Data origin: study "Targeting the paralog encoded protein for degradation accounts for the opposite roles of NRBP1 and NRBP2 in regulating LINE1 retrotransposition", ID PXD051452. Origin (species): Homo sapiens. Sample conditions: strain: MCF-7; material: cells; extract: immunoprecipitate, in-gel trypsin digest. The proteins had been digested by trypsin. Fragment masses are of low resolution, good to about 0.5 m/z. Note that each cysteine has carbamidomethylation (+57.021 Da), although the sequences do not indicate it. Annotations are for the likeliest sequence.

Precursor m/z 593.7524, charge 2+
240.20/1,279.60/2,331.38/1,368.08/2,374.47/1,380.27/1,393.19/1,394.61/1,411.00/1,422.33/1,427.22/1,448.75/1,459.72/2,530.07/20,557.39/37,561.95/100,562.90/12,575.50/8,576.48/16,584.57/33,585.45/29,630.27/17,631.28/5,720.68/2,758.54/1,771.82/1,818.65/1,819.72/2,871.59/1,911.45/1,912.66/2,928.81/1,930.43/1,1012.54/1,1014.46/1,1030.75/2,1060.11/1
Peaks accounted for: 557.39 y4 | 819.72 y6 | 368.08 b3 | 630.27 b5 | 584.57 p-H2O²⁺ | 631.28 b5 iso1
ID: M[Oxidation]GYM[Oxidation]DPRER
Conf.: probable, 90%
Chemical formula: C47H75N15O17S2; Calculated monoisotopic mass: 1185.4907 Da; Bond coverage: 2 of 8; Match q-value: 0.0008; Measured neutral mass: 1185.490 Da